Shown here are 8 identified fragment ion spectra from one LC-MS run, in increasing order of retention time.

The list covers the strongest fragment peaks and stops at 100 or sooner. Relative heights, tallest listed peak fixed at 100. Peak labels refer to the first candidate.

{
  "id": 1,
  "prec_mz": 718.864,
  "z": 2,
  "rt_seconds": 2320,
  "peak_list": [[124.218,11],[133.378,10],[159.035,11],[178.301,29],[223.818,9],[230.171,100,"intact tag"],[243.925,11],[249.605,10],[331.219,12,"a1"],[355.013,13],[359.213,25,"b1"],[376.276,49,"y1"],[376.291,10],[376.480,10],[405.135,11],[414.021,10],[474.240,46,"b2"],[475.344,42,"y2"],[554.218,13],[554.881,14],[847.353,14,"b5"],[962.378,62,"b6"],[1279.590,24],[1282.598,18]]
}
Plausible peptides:
1) (tmt)-EDEDEDVK(tmt): 0.99
Neutral mass: 1435.713 Da
Residues whose order the peaks leave open: E3-E5

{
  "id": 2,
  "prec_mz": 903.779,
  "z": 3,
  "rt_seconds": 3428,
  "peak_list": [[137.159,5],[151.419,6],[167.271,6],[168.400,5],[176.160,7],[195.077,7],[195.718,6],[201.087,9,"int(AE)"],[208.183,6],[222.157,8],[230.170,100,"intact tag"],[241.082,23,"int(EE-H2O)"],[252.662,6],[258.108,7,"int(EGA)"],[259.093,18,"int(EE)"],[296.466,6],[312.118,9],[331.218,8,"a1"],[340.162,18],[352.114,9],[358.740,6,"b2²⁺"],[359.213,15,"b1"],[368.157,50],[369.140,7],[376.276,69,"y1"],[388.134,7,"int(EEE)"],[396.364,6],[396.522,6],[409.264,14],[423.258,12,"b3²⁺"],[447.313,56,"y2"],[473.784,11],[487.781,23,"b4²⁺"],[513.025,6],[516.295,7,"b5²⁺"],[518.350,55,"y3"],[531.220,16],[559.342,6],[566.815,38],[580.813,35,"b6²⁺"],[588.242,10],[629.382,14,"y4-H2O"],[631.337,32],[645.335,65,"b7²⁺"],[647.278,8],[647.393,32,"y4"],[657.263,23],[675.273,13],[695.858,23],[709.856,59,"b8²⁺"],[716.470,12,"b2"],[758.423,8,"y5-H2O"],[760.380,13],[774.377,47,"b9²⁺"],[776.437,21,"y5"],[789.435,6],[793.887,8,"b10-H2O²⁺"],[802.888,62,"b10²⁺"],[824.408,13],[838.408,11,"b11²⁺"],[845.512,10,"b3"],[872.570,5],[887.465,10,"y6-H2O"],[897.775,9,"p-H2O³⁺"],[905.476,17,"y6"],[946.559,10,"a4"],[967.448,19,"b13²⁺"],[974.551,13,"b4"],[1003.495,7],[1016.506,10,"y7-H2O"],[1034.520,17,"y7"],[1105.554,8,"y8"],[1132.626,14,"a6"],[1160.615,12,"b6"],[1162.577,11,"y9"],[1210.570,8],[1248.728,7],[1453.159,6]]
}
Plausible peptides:
1) (tmt)-EK(tmt)EEGEEEEGAEEEEAAK(tmt): 0.99
From protein: Neurofilament light polypeptide (Nefl, P08551)
Protein positions: 483-500
Species: Mus musculus
Neutral mass: 2708.315 Da
Residues whose order the peaks leave open: none

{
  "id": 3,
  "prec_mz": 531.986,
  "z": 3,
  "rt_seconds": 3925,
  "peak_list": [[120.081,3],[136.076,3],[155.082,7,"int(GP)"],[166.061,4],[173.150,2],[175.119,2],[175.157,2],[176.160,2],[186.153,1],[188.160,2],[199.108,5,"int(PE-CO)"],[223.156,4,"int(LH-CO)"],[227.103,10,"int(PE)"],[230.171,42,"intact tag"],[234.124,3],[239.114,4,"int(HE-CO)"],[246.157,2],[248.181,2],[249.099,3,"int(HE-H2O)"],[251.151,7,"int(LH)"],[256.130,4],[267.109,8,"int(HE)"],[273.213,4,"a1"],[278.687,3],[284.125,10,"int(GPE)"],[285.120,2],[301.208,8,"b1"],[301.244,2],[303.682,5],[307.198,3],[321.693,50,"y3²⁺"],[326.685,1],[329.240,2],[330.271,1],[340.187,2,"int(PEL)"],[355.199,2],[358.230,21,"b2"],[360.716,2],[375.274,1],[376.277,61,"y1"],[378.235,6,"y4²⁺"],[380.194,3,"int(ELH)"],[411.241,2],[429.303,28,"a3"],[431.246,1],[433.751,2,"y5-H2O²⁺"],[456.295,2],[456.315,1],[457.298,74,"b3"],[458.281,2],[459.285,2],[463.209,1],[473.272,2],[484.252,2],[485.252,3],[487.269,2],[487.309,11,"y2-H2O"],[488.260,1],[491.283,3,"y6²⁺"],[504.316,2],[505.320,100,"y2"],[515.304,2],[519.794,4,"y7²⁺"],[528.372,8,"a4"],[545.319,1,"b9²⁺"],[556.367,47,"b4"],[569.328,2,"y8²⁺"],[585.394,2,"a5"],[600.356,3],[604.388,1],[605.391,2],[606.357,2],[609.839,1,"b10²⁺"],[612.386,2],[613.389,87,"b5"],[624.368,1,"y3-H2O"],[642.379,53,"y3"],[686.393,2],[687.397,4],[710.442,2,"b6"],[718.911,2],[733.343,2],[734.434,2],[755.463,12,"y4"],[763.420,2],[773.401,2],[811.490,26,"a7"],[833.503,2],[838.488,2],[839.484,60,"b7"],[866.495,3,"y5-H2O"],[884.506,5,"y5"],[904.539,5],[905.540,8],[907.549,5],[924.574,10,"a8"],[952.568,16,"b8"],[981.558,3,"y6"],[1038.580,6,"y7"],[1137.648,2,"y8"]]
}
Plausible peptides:
1) (tmt)-AGVVGPELHEK(tmt): 0.99
From protein: Plectin (Plec, Q9QXS1)
Protein positions: 3559-3569
Species: Mus musculus
Neutral mass: 1592.936 Da
Residues whose order the peaks leave open: none
Likely also present: (tmt)-QELYVAAQGAC(cam)R, 3+, precursor 532.28. Ions: y1 175.119, y4 463.209, b2 487.269, b3 600.356, y7 733.343, b4 763.420

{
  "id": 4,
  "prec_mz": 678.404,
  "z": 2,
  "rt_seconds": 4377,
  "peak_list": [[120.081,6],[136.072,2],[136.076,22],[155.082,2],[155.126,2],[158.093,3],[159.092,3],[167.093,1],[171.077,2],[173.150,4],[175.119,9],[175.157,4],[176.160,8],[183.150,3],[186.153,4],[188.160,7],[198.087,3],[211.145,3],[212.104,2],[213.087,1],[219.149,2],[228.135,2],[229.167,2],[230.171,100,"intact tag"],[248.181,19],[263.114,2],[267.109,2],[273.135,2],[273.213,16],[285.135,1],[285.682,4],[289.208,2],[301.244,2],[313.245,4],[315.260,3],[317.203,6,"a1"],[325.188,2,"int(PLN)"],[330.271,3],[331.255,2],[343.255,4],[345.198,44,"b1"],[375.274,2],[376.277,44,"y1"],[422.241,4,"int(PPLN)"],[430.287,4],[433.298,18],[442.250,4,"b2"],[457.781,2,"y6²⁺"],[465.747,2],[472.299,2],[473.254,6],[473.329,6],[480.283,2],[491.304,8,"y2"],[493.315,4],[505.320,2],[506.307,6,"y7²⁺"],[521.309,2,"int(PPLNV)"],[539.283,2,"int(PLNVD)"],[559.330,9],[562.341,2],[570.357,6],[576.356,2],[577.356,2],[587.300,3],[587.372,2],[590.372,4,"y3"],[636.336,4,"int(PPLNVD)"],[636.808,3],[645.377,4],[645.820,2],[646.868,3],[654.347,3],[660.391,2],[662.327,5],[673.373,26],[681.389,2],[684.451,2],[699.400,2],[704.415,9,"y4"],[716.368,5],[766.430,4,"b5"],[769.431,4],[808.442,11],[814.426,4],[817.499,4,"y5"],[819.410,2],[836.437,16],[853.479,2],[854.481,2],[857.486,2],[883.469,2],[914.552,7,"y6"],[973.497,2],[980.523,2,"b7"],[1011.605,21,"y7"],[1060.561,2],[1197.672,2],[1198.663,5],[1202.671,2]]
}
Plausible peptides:
1) (tmt)-DPPLNVDK(tmt): 0.99
From protein: Ras-related protein M-Ras (Mras, O08989)
Protein positions: 159-166
Species: Mus musculus
Neutral mass: 1354.793 Da
Residues whose order the peaks leave open: none

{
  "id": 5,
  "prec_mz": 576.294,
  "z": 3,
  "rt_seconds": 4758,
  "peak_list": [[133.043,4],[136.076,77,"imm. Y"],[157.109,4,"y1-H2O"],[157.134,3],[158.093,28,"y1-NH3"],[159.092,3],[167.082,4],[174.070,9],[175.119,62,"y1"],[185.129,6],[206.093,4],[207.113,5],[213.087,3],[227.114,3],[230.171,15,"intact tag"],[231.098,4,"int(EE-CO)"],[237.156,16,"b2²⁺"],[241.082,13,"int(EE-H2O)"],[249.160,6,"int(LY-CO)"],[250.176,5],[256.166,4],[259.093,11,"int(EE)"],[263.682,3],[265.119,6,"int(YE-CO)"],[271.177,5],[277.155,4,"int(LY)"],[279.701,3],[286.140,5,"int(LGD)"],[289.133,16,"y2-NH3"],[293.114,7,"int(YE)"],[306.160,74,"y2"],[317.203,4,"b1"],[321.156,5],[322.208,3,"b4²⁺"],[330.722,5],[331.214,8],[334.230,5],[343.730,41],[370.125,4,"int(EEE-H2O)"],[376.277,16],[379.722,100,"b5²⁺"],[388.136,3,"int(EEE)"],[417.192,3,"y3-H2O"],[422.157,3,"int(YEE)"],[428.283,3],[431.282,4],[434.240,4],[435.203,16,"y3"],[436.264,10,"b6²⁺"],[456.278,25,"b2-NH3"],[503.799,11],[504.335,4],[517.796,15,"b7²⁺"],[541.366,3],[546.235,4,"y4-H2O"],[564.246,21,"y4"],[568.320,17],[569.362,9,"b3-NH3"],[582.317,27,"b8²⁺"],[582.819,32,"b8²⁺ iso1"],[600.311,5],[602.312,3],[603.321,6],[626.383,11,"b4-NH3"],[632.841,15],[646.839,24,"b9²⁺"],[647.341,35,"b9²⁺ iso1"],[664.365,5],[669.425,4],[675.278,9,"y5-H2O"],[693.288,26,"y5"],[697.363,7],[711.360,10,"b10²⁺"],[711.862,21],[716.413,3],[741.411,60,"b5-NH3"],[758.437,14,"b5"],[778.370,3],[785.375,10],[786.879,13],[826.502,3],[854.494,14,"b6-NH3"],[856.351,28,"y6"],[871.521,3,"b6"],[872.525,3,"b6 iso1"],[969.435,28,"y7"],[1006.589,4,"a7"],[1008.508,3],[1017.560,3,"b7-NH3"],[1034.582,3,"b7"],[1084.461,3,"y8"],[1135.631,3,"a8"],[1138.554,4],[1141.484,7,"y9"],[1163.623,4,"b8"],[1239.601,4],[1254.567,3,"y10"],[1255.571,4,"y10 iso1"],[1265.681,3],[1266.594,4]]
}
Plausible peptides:
1) (tmt)-SRLGDLYEEEMR: 0.99
From protein: Vimentin (Vim, P20152)
Protein positions: 144-155
Species: Mus musculus
Neutral mass: 1725.860 Da
Residues whose order the peaks leave open: none

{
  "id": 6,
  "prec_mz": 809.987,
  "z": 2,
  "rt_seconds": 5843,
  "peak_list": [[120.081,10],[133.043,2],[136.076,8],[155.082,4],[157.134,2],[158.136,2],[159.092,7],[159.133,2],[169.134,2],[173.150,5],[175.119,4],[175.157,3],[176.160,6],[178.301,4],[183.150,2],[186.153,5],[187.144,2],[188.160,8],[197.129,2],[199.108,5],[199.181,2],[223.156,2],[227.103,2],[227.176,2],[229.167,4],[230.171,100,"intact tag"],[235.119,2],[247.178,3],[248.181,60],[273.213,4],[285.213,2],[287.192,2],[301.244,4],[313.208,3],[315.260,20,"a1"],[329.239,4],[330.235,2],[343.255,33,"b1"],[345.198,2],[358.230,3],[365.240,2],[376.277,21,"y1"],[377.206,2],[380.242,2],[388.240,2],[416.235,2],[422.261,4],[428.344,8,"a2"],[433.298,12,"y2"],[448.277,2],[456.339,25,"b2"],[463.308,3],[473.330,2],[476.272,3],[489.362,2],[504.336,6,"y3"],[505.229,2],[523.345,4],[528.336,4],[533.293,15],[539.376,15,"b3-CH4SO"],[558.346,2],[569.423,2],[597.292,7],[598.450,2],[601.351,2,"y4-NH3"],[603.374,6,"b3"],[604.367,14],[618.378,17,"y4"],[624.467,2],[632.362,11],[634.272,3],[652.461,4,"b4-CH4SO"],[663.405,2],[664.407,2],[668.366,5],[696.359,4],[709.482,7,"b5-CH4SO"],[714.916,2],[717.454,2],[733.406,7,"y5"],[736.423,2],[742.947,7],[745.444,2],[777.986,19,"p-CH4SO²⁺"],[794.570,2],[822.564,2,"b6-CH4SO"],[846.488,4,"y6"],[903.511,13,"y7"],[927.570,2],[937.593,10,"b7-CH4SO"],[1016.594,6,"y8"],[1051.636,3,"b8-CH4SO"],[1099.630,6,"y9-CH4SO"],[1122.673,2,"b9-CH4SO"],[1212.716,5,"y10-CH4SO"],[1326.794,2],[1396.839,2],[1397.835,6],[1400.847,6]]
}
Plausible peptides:
1) (tmt)-LLM(ox)LGLDNAGK(tmt): 0.99
From protein: ADP-ribosylation factor-like protein 2 (Arl2, Q9D0J4)
Protein positions: 19-29
Species: Mus musculus
Neutral mass: 1617.959 Da
Residues whose order the peaks leave open: none

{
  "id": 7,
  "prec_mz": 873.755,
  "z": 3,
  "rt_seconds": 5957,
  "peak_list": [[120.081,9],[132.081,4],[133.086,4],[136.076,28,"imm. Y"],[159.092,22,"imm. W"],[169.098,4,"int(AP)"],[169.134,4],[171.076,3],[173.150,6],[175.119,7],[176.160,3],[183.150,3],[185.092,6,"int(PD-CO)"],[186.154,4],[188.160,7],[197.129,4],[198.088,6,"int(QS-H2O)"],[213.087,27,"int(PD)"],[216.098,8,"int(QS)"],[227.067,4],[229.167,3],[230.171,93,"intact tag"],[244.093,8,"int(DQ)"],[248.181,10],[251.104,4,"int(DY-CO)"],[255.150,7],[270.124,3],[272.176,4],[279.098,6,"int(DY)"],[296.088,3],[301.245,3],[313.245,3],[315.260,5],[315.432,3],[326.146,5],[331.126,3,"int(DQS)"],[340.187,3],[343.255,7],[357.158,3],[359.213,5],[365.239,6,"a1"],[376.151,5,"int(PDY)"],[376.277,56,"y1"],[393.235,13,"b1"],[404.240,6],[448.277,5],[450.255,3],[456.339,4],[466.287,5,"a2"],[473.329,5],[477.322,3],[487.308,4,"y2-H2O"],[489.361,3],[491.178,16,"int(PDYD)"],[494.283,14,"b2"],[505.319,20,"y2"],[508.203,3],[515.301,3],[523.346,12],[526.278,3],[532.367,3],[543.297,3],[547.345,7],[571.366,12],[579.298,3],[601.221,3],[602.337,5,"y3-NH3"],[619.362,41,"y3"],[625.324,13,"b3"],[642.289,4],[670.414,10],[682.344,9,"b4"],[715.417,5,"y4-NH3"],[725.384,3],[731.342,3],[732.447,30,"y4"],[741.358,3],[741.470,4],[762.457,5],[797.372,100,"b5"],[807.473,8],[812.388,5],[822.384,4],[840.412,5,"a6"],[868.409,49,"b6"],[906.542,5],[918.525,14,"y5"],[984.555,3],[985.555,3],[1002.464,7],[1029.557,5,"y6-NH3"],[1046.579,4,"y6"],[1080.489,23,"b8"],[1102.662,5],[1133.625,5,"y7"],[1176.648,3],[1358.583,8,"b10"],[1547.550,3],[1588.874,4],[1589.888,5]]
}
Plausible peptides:
1) (tmt)-YTMGDAPDYDQSQWLNEK(tmt): 0.99
From protein: Glutathione S-transferase Mu 7 (Gstm7, Q80W21)
Protein positions: 33-50
Species: Mus musculus
Neutral mass: 2618.243 Da
Residues whose order the peaks leave open: P7-D8, Y9-D10

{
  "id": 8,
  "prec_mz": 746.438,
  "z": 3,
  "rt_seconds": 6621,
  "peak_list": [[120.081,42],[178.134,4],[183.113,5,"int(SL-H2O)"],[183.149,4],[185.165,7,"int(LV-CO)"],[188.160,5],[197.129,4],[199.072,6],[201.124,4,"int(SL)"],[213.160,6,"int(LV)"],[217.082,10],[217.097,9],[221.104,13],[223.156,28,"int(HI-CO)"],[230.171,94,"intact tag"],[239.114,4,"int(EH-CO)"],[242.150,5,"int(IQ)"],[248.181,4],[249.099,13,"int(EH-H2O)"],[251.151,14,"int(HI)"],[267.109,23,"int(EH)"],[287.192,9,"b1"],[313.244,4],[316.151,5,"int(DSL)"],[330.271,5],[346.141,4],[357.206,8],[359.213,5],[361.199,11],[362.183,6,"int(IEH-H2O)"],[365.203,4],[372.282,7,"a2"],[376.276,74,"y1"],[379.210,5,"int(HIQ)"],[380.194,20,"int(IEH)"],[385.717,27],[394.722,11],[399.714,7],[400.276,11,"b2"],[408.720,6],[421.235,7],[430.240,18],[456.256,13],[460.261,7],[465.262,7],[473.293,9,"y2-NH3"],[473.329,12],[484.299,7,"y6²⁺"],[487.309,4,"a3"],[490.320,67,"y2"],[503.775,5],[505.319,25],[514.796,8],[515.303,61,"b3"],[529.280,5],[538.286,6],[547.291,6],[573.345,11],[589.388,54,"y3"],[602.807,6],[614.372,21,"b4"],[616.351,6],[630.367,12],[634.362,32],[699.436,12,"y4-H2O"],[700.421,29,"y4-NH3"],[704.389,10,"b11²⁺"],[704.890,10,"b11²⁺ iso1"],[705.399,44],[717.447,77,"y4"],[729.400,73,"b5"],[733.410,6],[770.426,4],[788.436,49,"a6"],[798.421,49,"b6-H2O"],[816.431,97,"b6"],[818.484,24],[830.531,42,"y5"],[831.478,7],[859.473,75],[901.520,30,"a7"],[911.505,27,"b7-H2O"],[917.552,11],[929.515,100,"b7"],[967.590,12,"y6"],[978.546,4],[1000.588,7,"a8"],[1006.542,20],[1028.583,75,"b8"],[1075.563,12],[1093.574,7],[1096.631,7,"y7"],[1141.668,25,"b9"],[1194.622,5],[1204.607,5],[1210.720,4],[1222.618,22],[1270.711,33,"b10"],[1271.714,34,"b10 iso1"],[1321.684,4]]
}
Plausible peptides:
1) (tmt)-GLDVDSLVIEHIQVNK(tmt): 0.99
From protein: Large ribosomal subunit protein uL22 (Rpl17, Q9CPR4)
Protein positions: 106-121
Species: Mus musculus
Neutral mass: 2236.292 Da
Residues whose order the peaks leave open: none

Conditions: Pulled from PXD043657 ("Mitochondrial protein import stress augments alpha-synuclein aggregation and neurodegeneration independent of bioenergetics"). The sample was taken from Mus musculus. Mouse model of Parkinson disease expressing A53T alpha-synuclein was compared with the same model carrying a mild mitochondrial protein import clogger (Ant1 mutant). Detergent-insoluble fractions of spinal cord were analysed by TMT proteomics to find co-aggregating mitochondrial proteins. Sample details: material: spinal cord, Triton X-100 insoluble fraction; extract: 0.5% Triton X-100 insoluble fraction. Enzyme used for proteolysis: trypsin. Measured on Orbitrap Fusion Lumos.